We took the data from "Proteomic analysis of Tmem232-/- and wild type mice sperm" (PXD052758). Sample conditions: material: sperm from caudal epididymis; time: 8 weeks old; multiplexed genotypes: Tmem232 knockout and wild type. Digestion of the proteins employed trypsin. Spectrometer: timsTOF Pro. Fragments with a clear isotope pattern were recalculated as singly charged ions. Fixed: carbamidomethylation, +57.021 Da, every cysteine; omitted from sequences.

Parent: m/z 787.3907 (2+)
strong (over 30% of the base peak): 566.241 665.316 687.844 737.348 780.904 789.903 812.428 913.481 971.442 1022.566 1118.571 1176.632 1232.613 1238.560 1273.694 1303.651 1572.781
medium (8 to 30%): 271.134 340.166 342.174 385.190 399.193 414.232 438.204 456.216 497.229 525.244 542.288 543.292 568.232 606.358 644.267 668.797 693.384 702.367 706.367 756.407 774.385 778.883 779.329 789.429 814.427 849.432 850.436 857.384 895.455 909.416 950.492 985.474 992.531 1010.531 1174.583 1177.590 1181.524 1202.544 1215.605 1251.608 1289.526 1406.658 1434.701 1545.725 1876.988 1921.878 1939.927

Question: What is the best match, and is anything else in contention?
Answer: AGAAAGGPATLAVCVCK (prob. 99%)

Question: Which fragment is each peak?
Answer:
y4 566.241
y5 665.316
y7 849.432
y8 950.492
y10 1118.571
y12 1232.613
y13 1303.651
y14++ 687.844
b5 342.174
b6 399.193
b7 456.216
y12-NH3 1215.605
b7-H2O 438.204
parent-NH3++ 778.883

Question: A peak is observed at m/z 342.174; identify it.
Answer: The ion at m/z 342.174 is b5, corresponding to the first 5 residues (AGAAA), charge 1+.

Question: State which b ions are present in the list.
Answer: b5, b6 and b7.